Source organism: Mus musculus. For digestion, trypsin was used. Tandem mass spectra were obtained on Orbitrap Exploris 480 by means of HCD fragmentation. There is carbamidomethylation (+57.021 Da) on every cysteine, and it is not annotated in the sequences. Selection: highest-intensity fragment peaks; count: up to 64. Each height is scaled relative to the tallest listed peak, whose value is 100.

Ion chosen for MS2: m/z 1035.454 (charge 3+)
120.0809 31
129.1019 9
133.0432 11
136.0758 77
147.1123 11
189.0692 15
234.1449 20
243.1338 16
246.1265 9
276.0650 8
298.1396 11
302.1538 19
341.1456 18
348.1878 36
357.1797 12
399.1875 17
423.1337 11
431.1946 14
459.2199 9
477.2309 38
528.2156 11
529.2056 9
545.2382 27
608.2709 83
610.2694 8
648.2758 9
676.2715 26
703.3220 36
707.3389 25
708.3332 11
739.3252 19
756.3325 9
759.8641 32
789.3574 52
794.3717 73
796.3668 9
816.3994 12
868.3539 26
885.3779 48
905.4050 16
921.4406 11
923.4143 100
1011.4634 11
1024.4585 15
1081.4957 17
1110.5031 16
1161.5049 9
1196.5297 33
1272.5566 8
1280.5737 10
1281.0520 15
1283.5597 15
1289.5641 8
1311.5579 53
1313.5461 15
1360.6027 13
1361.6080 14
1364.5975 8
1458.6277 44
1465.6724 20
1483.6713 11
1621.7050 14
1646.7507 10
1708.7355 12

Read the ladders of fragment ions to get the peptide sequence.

For precursor m/z 1035.454 and charge 3+: neutral mass 3103.340 Da.

The y series is read from the C-terminus and starts from water plus a proton (19.018):
y1 147.1123: +128.0945 = K
y2 234.1449: +87.0326 = S
y3 348.1878: +114.0429 = N
y4 477.2309: +129.0431 = E
y5 608.2709: +131.0400 = M
y6 707.3389: +99.0680 = V
y7 794.3717: +87.0328 = S
y8 923.4143: +129.0426 = E
y10 1196.5297: +273.1154 = maybe C(+57.02) + L/I, or S + W; order not shown
y11 1311.5579: +115.0282 = D
y12 1458.6277: +147.0698 = F
y14 1708.7355: +250.1078 = maybe S + Y; order not shown
Subtract the last y ion from the whole peptide (MH+): 1395.61 = a gap, left open

b-ion series, N-terminus onward, starting at 1.007 (a proton):
b2 189.0692: +188.0619 = maybe G + M, or S + T; order not shown
b3 302.1538: +113.0846 = L/I
b4 431.1946: +129.0408 = E
b5 545.2382: +114.0436 = N
b7 756.3325: +211.0943 = maybe N + P; order not shown
b8 885.3779: +129.0454 = E
b10 1081.4957: +196.1178 = maybe P + V; order not shown
b12 1283.5597: +202.0640 = maybe A + M, or D + S; order not shown
b14 1483.6713: +200.1116 = maybe L/I + S, or T + V; order not shown
b15 1646.7507: +163.0794 = Y

Given the precursor mass, the b ion at 1283.5597 and the y ion at 1708.7355 break bonds that are 113.06 apart: L/I
Given the precursor mass, the b ion at 1483.6713 and the y ion at 1708.7355 break bonds that are 87.05 apart: S

Partial sequence: <188.0619>LEN<211.0943>E<196.1178><202.0640>LSYFD<273.1154>ESVMENSK. Leu and Ile weigh the same, so both are written L.

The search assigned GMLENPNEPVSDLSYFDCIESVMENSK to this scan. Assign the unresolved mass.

GM accounts for the 188.0619 gap (calc. 188.062).
PN accounts for the 211.0943 gap (calc. 211.096).
PV accounts for the 196.1178 gap (calc. 196.121).
SD accounts for the 202.0640 gap (calc. 202.059).
C[+57.0215]I accounts for the 273.1154 gap (calc. 273.115).
The peptide's calculated mass is 3103.346 Da.

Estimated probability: 99%
Labelled peaks: 120.08 imm(F); 129.10 y1-H2O; 133.04 imm(C(cam)); 136.08 imm(Y); 147.11 y1; 189.07 b2; 234.14 y2; 243.13 internal LE; 276.07 internal DC; 302.15 b3; 341.15 internal ENP; 348.19 y3; 357.18 internal LEN; 399.19 internal PVSD; 423.13 internal FDC; 431.19 b4; 459.22 y4-H2O; 477.23 y4; 528.22 b5-NH3; 545.24 b5; 608.27 y5; 707.34 y6; 756.33 b7; 794.37 y7; 868.35 b8-NH3; 885.38 b8; 905.41 y8-H2O; 923.41 y8; 1081.50 b10; 1110.50 y19++; 1196.53 y10; 1280.57 y22++; 1283.56 b12; 1311.56 y11; 1458.63 y12; 1465.67 b14-H2O; 1483.67 b14; 1646.75 b15; 1708.74 y14